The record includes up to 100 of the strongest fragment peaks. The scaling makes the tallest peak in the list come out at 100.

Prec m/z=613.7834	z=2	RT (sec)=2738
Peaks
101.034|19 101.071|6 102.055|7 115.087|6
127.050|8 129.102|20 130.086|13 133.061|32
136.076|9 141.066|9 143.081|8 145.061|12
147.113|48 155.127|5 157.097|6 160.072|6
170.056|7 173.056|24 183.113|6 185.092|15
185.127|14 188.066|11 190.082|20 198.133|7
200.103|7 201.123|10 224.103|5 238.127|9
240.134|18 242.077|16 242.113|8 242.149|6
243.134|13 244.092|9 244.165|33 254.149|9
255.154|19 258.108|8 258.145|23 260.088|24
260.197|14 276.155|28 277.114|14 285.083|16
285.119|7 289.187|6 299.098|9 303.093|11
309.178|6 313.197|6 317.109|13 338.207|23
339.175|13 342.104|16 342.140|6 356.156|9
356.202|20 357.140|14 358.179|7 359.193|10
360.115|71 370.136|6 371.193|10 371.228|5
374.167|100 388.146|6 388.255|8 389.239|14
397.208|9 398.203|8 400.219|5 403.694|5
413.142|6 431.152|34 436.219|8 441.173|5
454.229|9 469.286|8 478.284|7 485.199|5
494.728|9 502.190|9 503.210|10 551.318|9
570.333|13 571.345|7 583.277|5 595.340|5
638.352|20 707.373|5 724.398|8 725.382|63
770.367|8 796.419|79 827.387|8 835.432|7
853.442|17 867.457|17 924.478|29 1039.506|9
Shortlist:
  [Carbamyl]-GSDGAASSYQLK	99%
Elemental formula: C50H79N15O21
Error: -4.3 ppm
Cleavages seen: 11 of 11
Neutral mass: 1225.552 Da
Order taken from the database: none
Ion assignments: 147.113 (y1 +K); 260.197 (y2 +L); 388.255 (y3 +Q); 551.318 (y4 +Y); 638.352 (y5 +S); 725.382 (y6 +S); 796.419 (y7 +A); 867.457 (y8 +A); 924.478 (y9 +G); 1039.506 (y10 +D); 101.034 (b1 +[Carbamyl]-G); 188.066 (b2 +S); 303.093 (b3 +D); 360.115 (b4 +G); 431.152 (b5 +A); 502.190 (b6 +A); 129.102 (y1-H2O); 130.086 (y1-NH3); 371.228 (y3-NH3); 707.373 (y6-H2O); 454.229 (y9-NH3 2+); 170.056 (b2-H2O); 285.083 (b3-H2O); 342.104 (b4-H2O); 413.142 (b5-H2O); 160.072 (a2); 200.103 (internal GAA); 242.077 (internal SDG-H2O); 244.092 (internal DGA); 260.088 (internal SDG); 101.071 (immonium Q); 136.076 (immonium Y)

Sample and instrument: The sample analysed here came from Homo sapiens. Experimental condition: material: cells; strain: 143B.TK- and its rho0 derivative (mixed); method: SILAC labelling, Q Exactive; silac mix: rho0 cells versus parental 143B.TK- cells. Proteins were digested with trypsin. Fragmentation technique: HCD.